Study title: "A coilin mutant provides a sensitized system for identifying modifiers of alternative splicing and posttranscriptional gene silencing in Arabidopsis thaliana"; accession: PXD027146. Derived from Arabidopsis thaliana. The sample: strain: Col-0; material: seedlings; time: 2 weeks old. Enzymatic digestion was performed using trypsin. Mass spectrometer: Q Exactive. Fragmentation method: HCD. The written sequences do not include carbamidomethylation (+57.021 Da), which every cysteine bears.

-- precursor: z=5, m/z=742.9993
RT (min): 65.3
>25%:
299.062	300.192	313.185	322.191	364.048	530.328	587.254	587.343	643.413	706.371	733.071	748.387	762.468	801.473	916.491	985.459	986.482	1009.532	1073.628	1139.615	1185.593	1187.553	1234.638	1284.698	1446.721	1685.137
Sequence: KKPDPAIYNLAAETLGVDPSKCVVVEDSAIGLAAAK
Conf.: 0.60
Neutral mass: 3709.960 Da
Explained peaks: 530.328 -> y6, 643.413 -> y7, 1009.532 -> b9-H2O, 916.491 -> y10, 801.473 -> y9, 1234.638 -> b23++, 1446.721 -> b27-H2O++, 706.371 -> b13++, 748.387 -> b14-NH3++, 313.185 -> internal PSK